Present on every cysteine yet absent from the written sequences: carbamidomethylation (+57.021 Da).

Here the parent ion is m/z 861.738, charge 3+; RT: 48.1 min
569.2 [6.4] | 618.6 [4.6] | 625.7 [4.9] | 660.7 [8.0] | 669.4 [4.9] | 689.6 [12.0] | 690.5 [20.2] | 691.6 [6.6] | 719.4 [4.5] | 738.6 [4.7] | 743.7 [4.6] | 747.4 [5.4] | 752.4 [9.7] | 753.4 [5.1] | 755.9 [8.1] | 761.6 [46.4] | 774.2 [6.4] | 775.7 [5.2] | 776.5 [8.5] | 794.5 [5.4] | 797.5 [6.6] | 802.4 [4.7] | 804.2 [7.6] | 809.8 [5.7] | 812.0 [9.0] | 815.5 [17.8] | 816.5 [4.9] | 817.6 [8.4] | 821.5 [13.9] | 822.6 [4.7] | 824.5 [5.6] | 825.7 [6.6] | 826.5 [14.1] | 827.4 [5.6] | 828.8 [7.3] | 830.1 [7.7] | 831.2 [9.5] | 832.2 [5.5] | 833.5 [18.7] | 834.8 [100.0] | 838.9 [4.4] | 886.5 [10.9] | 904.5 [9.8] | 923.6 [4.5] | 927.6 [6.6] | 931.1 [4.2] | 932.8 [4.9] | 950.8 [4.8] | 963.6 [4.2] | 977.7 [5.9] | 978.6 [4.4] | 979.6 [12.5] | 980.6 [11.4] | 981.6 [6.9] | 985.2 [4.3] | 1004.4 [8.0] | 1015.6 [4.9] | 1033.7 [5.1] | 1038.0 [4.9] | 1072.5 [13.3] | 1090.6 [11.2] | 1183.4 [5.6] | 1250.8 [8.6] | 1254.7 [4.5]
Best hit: ELENHFLGGGEAGAQ(-17.03)GEAGGPLSSTSK
Confidence: very weak, 25%
Not ruled out: ELEN(-17.03)HFLGGGEAGAQGEAGGPLSSTSK (very weak, 10%); something unlisted (moderate, 65%)
Localization is not certain.
Peaks accounted for (first sequence):
569.2 [6.4] ? | 618.6 [4.6] ? | 625.7 [4.9] ? | 660.7 [8.0] ? | 669.4 [4.9] ? | 689.6 [12.0] ? | 690.5 [20.2] ? | 691.6 [6.6] ? | 719.4 [4.5] y7 | 738.6 [4.7] ? | 743.7 [4.6] ? | 747.4 [5.4] b15^2 | 752.4 [9.7] b6-H2O | 753.4 [5.1] ? | 755.9 [8.1] ? | 761.6 [46.4] ? | 774.2 [6.4] ? | 775.7 [5.2] ? | 776.5 [8.5] y8 | 794.5 [5.4] ? | 797.5 [6.6] ? | 802.4 [4.7] ? | 804.2 [7.6] ? | 809.8 [5.7] ? | 812.0 [9.0] ? | 815.5 [17.8] y9-H2O | 816.5 [4.9] ? | 817.6 [8.4] ? | 821.5 [13.9] ? | 822.6 [4.7] ? | 824.5 [5.6] ? | 825.7 [6.6] ? | 826.5 [14.1] ? | 827.4 [5.6] ? | 828.8 [7.3] ? | 830.1 [7.7] ? | 831.2 [9.5] ? | 832.2 [5.5] ? | 833.5 [18.7] y9 | 834.8 [100.0] ? | 838.9 [4.4] ? | 886.5 [10.9] y10-H2O | 904.5 [9.8] y10 | 923.6 [4.5] ? | 927.6 [6.6] ? | 931.1 [4.2] ? | 932.8 [4.9] ? | 950.8 [4.8] ? | 963.6 [4.2] ? | 977.7 [5.9] ? | 978.6 [4.4] ? | 979.6 [12.5] ? | 980.6 [11.4] ? | 981.6 [6.9] ? | 985.2 [4.3] ? | 1004.4 [8.0] ? | 1015.6 [4.9] ? | 1033.7 [5.1] ? | 1038.0 [4.9] ? | 1072.5 [13.3] y12-H2O or b23-H2O^2 | 1090.6 [11.2] y12 | 1183.4 [5.6] ? | 1250.8 [8.6] ? | 1254.7 [4.5] ?

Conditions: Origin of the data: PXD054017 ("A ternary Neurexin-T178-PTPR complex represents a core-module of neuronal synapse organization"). Species listed for the study: Mus musculus and Rattus norvegicus. Conditions of this sample: material: brain membrane fraction; genotype: NRX3 knockout; treatment: affinity purification with anti-NRX3; method: Orbitrap Elite, CID top10. The proteins had been digested by trypsin. The technique used to fragment the peptides was CID. MS2 resolution: low (0.5 m/z tolerance).